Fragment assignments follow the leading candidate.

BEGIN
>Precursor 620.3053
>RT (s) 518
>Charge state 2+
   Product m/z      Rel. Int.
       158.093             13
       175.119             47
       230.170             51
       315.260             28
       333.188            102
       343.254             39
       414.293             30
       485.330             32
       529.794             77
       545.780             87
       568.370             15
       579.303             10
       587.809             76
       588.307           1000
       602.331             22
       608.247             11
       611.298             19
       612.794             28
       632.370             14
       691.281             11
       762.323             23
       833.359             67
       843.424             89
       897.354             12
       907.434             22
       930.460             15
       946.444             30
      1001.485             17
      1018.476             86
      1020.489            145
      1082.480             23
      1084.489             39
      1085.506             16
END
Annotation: y1 +R = 175.12, y3 +SA = 333.19, y5 +C[Carbamidomethyl]D = 608.25, y8 +AAM[Oxidation] = 897.35, b1 +[TMT6plex]-L = 343.25, b2 +A = 414.29, b3 +A = 485.33, b4 +M[Oxidation] = 632.37, b6 +C[Carbamidomethyl]D = 907.43, y1-NH3 = 158.09, y6-CH4SO = 691.28, y7-CH4SO = 762.32, y8-CH4SO = 833.36, b4-CH4SO = 568.37, b6-CH4SO = 843.42, b7-CH4SO = 930.46, a1 = 315.26, parent-CH4SO++ = 588.31, parent-H2O++ = 611.30, whole tag = 230.17
First choice: [TMT6plex]-LAAM[Oxidation]C[Carbamidomethyl]DSAR
Est. probability: 99%
Calculated monoisotopic mass: 1238.5950 Da | Precursor error: +0.8 ppm | Share of listed intensity explained: 71% | Bonds covered: 6 of 8 | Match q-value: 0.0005 | Observed mass: 1238.596 Da | Order not fixed by the main ion series: C5-D6, S7-A8

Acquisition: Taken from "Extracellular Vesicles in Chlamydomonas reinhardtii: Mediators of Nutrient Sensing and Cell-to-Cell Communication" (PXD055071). Sample source (organism): Chlamydomonas reinhardtii. Experimental condition: material: extracellular vesicles from culture medium. Digest: trypsin. Peptides were fragmented with HCD and the spectra were recorded on Orbitrap Fusion.